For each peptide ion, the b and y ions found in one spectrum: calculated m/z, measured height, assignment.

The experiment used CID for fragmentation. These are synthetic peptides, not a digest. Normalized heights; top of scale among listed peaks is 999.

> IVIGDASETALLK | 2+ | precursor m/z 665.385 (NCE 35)
213.160;142(b2) 260.197;35(y2) 326.244;53(b3) 337.708;1(y6²⁺) 373.281;42(y3) 381.224;2(y7²⁺) 383.265;20(b4) 444.318;47(y4) 474.256;10(y9²⁺) 498.292;54(b5)
545.366;43(y5) 559.309;999(y11²⁺) 569.329;75(b6) 608.843;48(y12²⁺) 656.361;184(b7) 674.408;52(y6) 761.440;204(y7) 785.404;17(b8) 832.477;129(y8) 886.452;26(b9)
947.504;136(y9) 957.489;26(b10) 1004.526;535(y10) 1070.573;57(b11) 1117.610;746(y11) 1183.657;68(b12) 1216.678;9(y12)

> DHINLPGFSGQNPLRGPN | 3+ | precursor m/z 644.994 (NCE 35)
222.122;1(y4²⁺) 230.114;33(y2) 240.614;2(b4²⁺) 253.093;12(b2) 278.664;1(y5²⁺) 287.135;290(y3) 297.156;1(b5²⁺) 327.190;133(y6²⁺) 345.682;4(b6²⁺) 366.177;16(b3)
374.193;4(b7²⁺) 384.212;62(y7²⁺) 443.236;110(y4) 448.241;48(y8²⁺) 476.752;49(y9²⁺) 480.220;24(b4) 491.243;33(b9²⁺) 519.754;8(b10²⁺) 520.268;68(y10²⁺) 556.320;32(y5)
583.783;133(b11²⁺) 593.304;260(b5) 622.313;11(y12²⁺) 653.373;373(y6) 670.839;151(y13²⁺) 689.331;55(b13²⁺) 690.357;19(b6) 727.381;18(y14²⁺) 747.378;36(b7) 767.416;153(y7)
784.402;15(y15²⁺) 823.924;999(b15²⁺) 840.944;11(y16²⁺) 852.434;317(b16²⁺) 894.447;93(b8) 895.474;52(y8) 900.961;15(b17²⁺) 909.474;2(y17²⁺) 952.496;19(y9) 981.479;40(b9)
1038.500;20(b10) 1039.528;30(y10) 1166.559;31(b11) 1186.596;1(y11) 1243.618;1(y12) 1280.602;33(b12) 1377.655;1(b13) 1490.739;1(b14)

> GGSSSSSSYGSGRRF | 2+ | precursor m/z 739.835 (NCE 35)
322.187;114(y2) 421.717;31(y7²⁺) 463.178;6(b6) 465.233;78(y8²⁺) 552.265;156(y10²⁺) 595.781;92(y11²⁺) 637.242;40(b8) 639.297;190(y12²⁺) 657.295;999(b14²⁺) 679.363;81(y6)
682.813;245(y13²⁺) 800.306;27(b9) 842.427;43(y7) 929.459;37(y8) 944.359;23(b11) 1001.381;7(b12) 1016.491;23(y9) 1103.523;9(y10) 1157.482;76(b13)

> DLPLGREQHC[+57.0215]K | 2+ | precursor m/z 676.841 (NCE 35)
229.118;8(b2) 307.143;58(y2) 326.171;10(b3) 391.214;1(b7²⁺) 429.206;3(y6²⁺) 439.255;5(b4) 444.202;40(y3) 455.243;8(b8²⁺) 457.717;18(y7²⁺) 496.277;2(b5)
514.259;16(y8²⁺) 523.773;26(b9²⁺) 562.785;601(y9²⁺) 572.261;22(y4) 603.788;140(b10²⁺) 619.327;999(y10²⁺) 652.378;11(b6) 701.304;9(y5) 781.420;47(b7) 857.405;6(y6)
909.479;58(b8) 914.426;42(y7) 1027.510;15(y8) 1046.538;116(b9) 1124.563;35(y9) 1206.568;12(b10)

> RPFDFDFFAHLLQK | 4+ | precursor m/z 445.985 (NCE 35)
138.089;1(y2²⁺) 147.113;2(y1) 194.631;11(y3²⁺) 201.118;2(b3²⁺) 213.471;2(y5³⁺) 237.150;8(y6³⁺) 251.173;1(y4²⁺) 254.161;568(b2) 275.171;2(y2) 286.173;11(y7³⁺)
389.680;14(b6²⁺) 401.230;80(b3) 465.228;1(b11³⁺) 502.290;910(y8²⁺) 502.922;810(b12³⁺) 509.926;15(y12³⁺) 516.257;519(b4) 536.748;53(b8²⁺) 542.277;5(y13³⁺) 545.609;1(b13³⁺)
559.803;999(y9²⁺) 572.267;4(b9²⁺) 633.338;549(y10²⁺) 638.398;7(y5) 640.796;2(b10²⁺) 663.325;100(b5) 690.851;65(y11²⁺) 697.338;2(b11²⁺) 709.436;6(y6) 753.880;1(b12²⁺)
764.385;3(y12²⁺) 778.352;100(b6) 812.912;1(y13²⁺) 856.504;1(y7) 925.420;7(b7) 1003.572;1(y8)

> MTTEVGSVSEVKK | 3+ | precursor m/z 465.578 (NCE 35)
147.113;10(y1) 187.642;4(y3²⁺) 233.095;161(b2) 252.163;2(y4²⁺) 275.208;6(y2) 295.679;12(y5²⁺) 334.143;5(b3) 345.213;6(y6²⁺) 374.276;21(y3) 388.729;26(y7²⁺)
417.240;71(y8²⁺) 503.319;23(y4) 531.295;82(y10²⁺) 562.254;8(b5) 581.819;999(y11²⁺) 590.351;62(y5) 619.276;8(b6) 632.343;888(y12²⁺) 689.419;16(y6) 706.308;6(b7)
776.451;11(y7) 805.376;4(b8) 833.473;27(y8) 892.408;1(b9) 932.541;11(y9) 1021.451;1(b10) 1061.584;2(y10) 1120.519;2(b11)

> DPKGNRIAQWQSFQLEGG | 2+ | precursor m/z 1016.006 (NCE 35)
341.182;1(b3) 375.187;1(y4) 398.203;1(b4) 503.246;4(y5) 512.246;1(b5) 650.314;4(y6) 668.347;8(b6) 691.352;1(b12²⁺) 737.346;14(y7) 760.386;2(y13²⁺)
764.886;2(b13²⁺) 781.432;8(b7) 828.916;12(b14²⁺) 845.918;5(y15²⁺) 852.469;7(b8) 865.405;14(y8) 885.458;28(b15²⁺) 909.966;46(y16²⁺) 949.979;62(b16²⁺) 958.492;999(y17²⁺)
978.490;20(b17²⁺) 980.527;15(b9) 1051.484;16(y9) 1166.607;8(b10) 1179.543;13(y10) 1250.580;4(y11) 1294.665;11(b11) 1363.664;4(y12) 1381.697;2(b12) 1519.765;1(y13)
1528.766;5(b13) 1633.808;1(y14) 1656.824;1(b14) 1690.830;10(y15) 1818.925;1(y16)

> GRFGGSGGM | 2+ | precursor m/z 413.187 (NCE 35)
150.058;463(y1) 207.080;261(y2) 214.130;144(b2) 238.124;3(b5²⁺) 264.101;166(y3) 281.640;7(b6²⁺) 310.151;12(b7²⁺) 338.662;311(b8²⁺) 351.133;81(y4) 361.198;61(b3)
384.677;40(y8²⁺) 408.155;69(y5) 418.220;28(b4) 465.176;44(y6) 475.241;129(b5) 562.273;363(b6) 612.245;201(y7) 619.295;492(b7) 676.316;999(b8) 768.346;1(y8)

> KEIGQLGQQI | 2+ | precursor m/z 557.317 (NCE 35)
258.145;83(b2) 260.160;275(y2) 335.200;4(b6²⁺) 363.711;10(b7²⁺) 371.229;535(b3) 388.219;50(y3) 428.250;331(b4) 445.241;331(y4) 491.769;999(b9²⁺) 556.309;4(b5)
558.325;1(y5) 669.393;963(b6) 686.383;48(y6) 726.414;227(b7) 743.405;400(y7) 854.473;512(b8) 856.489;156(y8) 982.532;117(b9) 985.531;6(y9)

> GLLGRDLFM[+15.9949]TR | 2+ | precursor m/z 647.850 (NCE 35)
249.163;42(b5²⁺) 276.167;103(y2) 284.197;71(b3) 341.218;8(b4) 342.181;35(y5²⁺) 399.694;11(y6²⁺) 423.202;92(y3) 477.745;37(y7²⁺) 497.319;111(b5) 506.256;111(y8²⁺)
510.271;30(b9²⁺) 562.798;84(y9²⁺) 570.270;117(y4) 612.346;999(b6) 619.340;576(y10²⁺) 683.354;616(y5) 725.430;109(b7) 798.381;157(y6) 872.499;207(b8) 1011.504;51(y8)
1019.534;127(b9) 1120.582;133(b10) 1124.588;3(y9)

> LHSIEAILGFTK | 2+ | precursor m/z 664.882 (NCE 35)
248.160;21(y2) 251.150;391(b2) 326.177;1(b6²⁺) 338.182;80(b3) 375.231;8(y7²⁺) 395.229;27(y3) 439.261;6(b8²⁺) 451.266;18(b4) 452.250;113(y4) 496.295;11(y9²⁺)
541.306;3(b10²⁺) 565.334;85(y5) 580.309;61(b5) 591.830;8(b11²⁺) 608.340;437(y11²⁺) 651.346;56(b6) 678.419;53(y6) 749.456;122(y7) 764.430;76(b7) 877.514;78(b8)
878.498;226(y8) 934.536;37(b9) 991.582;255(y9) 1078.614;999(y10) 1081.604;41(b10) 1182.652;16(b11) 1215.673;2(y11)

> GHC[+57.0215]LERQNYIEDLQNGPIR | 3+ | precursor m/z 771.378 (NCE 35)
288.203;3(y2) 299.126;3(b5²⁺) 355.118;63(b3) 377.177;18(b6²⁺) 385.256;86(y3) 399.235;15(y7²⁺) 441.206;26(b7²⁺) 442.277;336(y4) 456.749;5(y8²⁺) 468.202;36(b4)
498.227;123(b8²⁺) 521.270;20(y9²⁺) 556.320;464(y5) 577.812;35(y10²⁺) 579.759;503(b9²⁺) 597.245;56(b5) 636.301;550(b10²⁺) 659.344;20(y11²⁺) 684.379;447(y6) 700.822;279(b11²⁺)
716.365;11(y12²⁺) 753.346;132(b6) 758.336;454(b12²⁺) 780.394;15(y13²⁺) 797.463;316(y7) 814.878;587(b13²⁺) 858.445;104(y14²⁺) 878.907;449(b14²⁺) 881.405;86(b7) 912.490;329(y8)
922.966;124(y15²⁺) 935.929;339(b15²⁺) 964.439;265(b16²⁺) 979.508;256(y16²⁺) 995.448;37(b8) 1012.966;11(b17²⁺) 1041.532;661(y9) 1059.523;999(y17²⁺) 1069.508;254(b18²⁺) 1154.616;282(y10)
1158.511;74(b9) 1271.595;52(b10) 1317.680;34(y11) 1400.638;14(b11) 1431.723;14(y12) 1515.665;8(b12) 1559.781;4(y13) 1628.749;3(b13)

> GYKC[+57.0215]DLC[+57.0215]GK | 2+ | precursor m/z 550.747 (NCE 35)
204.134;53(y2) 221.092;17(b2) 239.128;1(y4²⁺) 255.112;1(b4²⁺) 296.642;1(y5²⁺) 312.626;1(b5²⁺) 349.187;22(b3) 364.165;101(y3) 369.168;2(b6²⁺) 376.657;3(y6²⁺)
440.704;720(y7²⁺) 449.183;1(b7²⁺) 477.249;266(y4) 509.218;94(b4) 522.236;105(y8²⁺) 592.276;177(y5) 624.245;190(b5) 737.329;67(b6) 752.307;999(y6) 880.402;220(y7)
897.359;80(b7) 954.381;30(b8)

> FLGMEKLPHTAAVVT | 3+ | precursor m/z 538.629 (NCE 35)
219.134;20(y2) 261.160;18(b2) 318.181;6(b3) 318.202;6(y3) 353.683;1(b6²⁺) 389.239;10(y4) 398.222;1(y8²⁺) 410.225;1(b7²⁺) 449.222;4(b4) 454.764;1(y9²⁺)
460.277;2(y5) 518.811;3(y10²⁺) 561.324;1(y6) 578.264;7(b5) 583.332;1(y11²⁺) 613.324;3(b11²⁺) 648.842;29(b12²⁺) 648.853;29(y12²⁺) 677.363;30(y13²⁺) 698.376;519(b13²⁺)
698.383;519(y7) 706.359;6(b6) 733.905;22(y14²⁺) 747.911;999(b14²⁺) 795.436;1(y8) 819.443;5(b7) 908.520;1(y9) 1036.615;1(y10) 1053.555;1(b9)